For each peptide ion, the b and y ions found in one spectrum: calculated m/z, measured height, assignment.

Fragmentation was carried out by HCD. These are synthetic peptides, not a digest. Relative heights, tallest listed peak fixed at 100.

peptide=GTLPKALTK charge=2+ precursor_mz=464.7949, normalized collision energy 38
147.113/22% "y1"
159.076/19% "b2"
248.160/24% "y2"
280.692/1% "y5 2+"
329.218/34% "y6 2+"
341.218/24% "b7 2+"
361.245/17% "y3"
385.760/4% "y7 2+"
432.282/39% "y4"
560.377/24% "y5"
568.345/6% "b6"
657.429/100% "y6"
681.429/5% "b7"
770.513/8% "y7"
782.477/1% "b8"

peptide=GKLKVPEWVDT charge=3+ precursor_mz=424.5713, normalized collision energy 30
120.066/100% "y1"
186.124/31% "b2"
235.092/21% "y2"
263.689/7% "b5 2+"
299.208/16% "b3"
376.737/7% "b7 2+"
427.303/13% "b4"
469.777/23% "b8 2+"
519.311/5% "b9 2+"
526.371/27% "b5"
752.466/18% "b7"
938.546/24% "b8"

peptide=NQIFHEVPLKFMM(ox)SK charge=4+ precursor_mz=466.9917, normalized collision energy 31
147.113/11% "y1"
234.145/8% "y2"
243.109/15% "b2"
330.148/10% "y5 2+"
333.178/25% "y8 3+"
356.193/2% "b3"
381.180/12% "y3"
385.185/4% "b6 2+"
394.196/12% "y6 2+"
409.215/1% "y10 3+"
450.738/10% "y7 2+"
454.902/38% "y11 3+"
499.264/100% "y8 2+"
503.925/76% "y12 3+"
512.221/22% "y4"
541.619/15% "y13 3+"
548.798/8% "y9 2+"
613.320/15% "y10 2+"
659.289/57% "y5"
681.849/20% "y11 2+"
755.383/8% "y12 2+"
769.363/5% "b6"
787.384/23% "y6"
868.431/2% "b7"
900.468/8% "y7"
997.521/12% "y8"
1096.589/2% "y9"
1225.632/1% "y10"

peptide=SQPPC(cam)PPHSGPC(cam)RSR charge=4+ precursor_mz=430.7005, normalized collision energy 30
175.119/2% "y1"
216.098/29% "b2"
262.151/1% "y2"
338.171/1% "y5 2+"
351.838/2% "y9 3+"
366.682/1% "y6 2+"
384.189/12% "y10 3+"
410.198/8% "y7 2+"
410.203/8% "b4"
437.533/6% "y11 3+"
469.884/34% "y12 3+"
478.728/6% "y8 2+"
502.235/84% "y13 3+"
527.254/16% "y9 2+"
575.780/100% "y10 2+"
655.796/26% "y11 2+"
704.322/53% "y12 2+"
732.357/1% "y6"

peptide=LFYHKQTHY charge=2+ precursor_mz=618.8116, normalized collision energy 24
182.081/4% "y1"
261.160/15% "b2"
319.140/9% "y2"
407.204/9% "y6 2+"
424.223/4% "b3"
488.735/64% "y7 2+"
528.275/100% "b8 2+"
548.246/8% "y4"
561.282/10% "b4"
562.270/23% "y8 2+"
676.341/21% "y5"
689.377/9% "b5"
813.400/23% "y6"
817.436/6% "b6"
918.483/8% "b7"
976.464/24% "y7"